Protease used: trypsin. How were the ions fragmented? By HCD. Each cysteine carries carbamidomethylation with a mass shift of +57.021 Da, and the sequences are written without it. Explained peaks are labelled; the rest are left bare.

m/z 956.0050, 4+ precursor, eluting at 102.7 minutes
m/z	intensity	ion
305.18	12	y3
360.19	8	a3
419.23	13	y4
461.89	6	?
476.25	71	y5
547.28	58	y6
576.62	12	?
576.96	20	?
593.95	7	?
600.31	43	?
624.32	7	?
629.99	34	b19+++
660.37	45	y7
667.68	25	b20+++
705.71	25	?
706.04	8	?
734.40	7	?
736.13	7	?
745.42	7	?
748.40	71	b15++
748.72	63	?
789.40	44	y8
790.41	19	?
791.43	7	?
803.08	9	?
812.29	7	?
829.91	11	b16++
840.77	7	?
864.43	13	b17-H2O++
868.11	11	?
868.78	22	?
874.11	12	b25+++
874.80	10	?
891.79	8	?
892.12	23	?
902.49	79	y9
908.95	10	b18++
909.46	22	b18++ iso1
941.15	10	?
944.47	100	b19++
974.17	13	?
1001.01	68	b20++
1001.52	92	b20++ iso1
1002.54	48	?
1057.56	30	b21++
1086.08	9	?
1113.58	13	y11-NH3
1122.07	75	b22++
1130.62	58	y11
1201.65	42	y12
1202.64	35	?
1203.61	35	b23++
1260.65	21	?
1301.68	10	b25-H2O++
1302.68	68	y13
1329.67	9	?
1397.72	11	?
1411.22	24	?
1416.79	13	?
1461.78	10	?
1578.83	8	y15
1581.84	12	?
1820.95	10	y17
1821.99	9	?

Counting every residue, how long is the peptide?
Residues: 37.

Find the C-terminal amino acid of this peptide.
K = lysine.

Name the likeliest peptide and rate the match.
[Carbamyl]-SRTTSHGRVGATAAVYSAAILEYLTAEVLELAGNASK (confident)

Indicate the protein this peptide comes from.
Histone H2A.Z (H2AZ1, P0C0S5), residues 39 to 75.